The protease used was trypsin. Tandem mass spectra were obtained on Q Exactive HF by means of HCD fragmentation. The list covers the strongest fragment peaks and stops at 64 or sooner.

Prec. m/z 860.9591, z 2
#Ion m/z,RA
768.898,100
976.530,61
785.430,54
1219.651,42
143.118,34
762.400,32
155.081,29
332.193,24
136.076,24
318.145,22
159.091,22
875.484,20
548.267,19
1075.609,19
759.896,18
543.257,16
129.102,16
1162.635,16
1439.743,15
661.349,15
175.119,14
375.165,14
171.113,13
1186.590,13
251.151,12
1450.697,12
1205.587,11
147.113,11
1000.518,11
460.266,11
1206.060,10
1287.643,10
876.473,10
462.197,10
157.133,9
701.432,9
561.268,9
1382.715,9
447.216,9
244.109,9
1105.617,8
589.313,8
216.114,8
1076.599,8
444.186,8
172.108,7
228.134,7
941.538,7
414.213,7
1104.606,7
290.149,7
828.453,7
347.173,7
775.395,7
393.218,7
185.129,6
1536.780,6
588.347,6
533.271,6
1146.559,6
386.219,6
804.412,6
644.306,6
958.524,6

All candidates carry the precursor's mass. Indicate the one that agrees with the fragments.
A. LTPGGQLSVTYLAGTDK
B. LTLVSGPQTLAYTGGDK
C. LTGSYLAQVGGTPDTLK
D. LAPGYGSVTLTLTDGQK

Answer: D
Tally of matched b and y ions: 2 for A, 2 for B, 2 for C and 17 for D.

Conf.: 99%
Peak assignments: y1 +K (147.113), y3 +GQ (332.193), y4 +D (447.216), y5 +T (548.267), y6 +L (661.349), y7 +T (762.400), y8 +L (875.484), y9 +T (976.530), y10 +V (1075.609), y11 +S (1162.635), y12 +G (1219.651), y13 +Y (1382.715), y14 +G (1439.743), y15 +P (1536.780), y15++ (768.898), y16++ +A (804.412), b2 +LA (185.129), y1-H2O (129.102), y9-H2O (958.524), y15-H2O++ (759.896), a2 (157.133), internal-PG (155.081), internal-PGY (318.145), internal-PGYG (375.165), internal-PGYGS (462.197), internal-PGYGSV (561.268), Y immonium (136.076)